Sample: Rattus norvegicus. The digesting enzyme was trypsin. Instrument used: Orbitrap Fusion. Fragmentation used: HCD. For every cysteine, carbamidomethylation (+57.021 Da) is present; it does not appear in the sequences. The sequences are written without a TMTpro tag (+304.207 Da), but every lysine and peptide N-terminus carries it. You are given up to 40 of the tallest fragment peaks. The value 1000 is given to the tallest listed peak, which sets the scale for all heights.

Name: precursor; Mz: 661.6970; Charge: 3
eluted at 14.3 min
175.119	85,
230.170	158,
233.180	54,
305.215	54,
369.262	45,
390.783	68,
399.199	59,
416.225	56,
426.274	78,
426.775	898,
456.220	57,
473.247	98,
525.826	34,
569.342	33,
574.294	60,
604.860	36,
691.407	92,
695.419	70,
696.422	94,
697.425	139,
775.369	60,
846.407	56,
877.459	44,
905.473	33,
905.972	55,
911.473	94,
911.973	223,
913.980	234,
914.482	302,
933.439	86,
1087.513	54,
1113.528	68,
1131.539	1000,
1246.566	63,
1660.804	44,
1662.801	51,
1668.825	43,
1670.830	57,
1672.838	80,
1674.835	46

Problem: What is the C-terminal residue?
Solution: R (arginine).

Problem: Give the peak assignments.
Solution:
1131.539 y12
426.775 b2²⁺
473.247 y5
933.439 y10
175.119 y1
1113.528 y12-H2O
1246.566 y13
775.369 y8
574.294 y6
399.199 y4-NH3
456.220 y5-NH3
846.407 y9
416.225 y4
305.215 whole tag
369.262 b1²⁺
604.860 b6²⁺
525.826 b4²⁺
569.342 b5²⁺

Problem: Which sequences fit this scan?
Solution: KDPTSANSTGPSGR
Confidence in the match: 0.99